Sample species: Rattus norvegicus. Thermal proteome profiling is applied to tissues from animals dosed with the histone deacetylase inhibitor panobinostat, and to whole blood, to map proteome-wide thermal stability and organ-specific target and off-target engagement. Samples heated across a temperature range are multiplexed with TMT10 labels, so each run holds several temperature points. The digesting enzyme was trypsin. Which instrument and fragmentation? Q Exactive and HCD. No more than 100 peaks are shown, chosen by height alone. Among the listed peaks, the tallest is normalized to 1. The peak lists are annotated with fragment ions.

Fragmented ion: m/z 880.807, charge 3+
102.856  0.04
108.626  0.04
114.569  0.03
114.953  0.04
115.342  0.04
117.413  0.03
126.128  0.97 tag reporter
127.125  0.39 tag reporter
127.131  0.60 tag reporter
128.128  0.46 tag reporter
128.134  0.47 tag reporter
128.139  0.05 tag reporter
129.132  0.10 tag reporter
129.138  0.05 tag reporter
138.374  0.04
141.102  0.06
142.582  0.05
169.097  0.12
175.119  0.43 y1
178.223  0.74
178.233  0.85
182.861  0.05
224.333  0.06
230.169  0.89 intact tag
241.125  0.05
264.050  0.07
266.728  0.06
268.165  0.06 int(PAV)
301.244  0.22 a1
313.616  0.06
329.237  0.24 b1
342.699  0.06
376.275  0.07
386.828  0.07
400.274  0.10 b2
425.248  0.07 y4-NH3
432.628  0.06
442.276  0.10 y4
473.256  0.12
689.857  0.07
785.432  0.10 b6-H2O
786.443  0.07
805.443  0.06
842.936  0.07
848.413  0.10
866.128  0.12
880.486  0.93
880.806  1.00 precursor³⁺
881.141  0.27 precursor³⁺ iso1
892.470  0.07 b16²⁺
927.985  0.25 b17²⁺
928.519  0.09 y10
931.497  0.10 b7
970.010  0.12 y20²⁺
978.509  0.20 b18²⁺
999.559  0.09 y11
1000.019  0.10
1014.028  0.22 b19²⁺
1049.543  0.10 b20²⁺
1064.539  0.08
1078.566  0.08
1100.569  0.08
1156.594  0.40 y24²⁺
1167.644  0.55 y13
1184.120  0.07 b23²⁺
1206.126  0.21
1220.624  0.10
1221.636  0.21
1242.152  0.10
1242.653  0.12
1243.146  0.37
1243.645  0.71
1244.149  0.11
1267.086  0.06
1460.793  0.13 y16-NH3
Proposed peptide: (+229.16)-VANTSTQTMGPRPAAAATAATPAVR, near certain
Monoisotopic mass: 2639.4016 Da
Bond coverage: 15 of 24
Protein match: Polyadenylate-binding protein 1 (Pabpc1, Q9EPH8)
Protein positions: 482-506
Protein's organism: Rattus norvegicus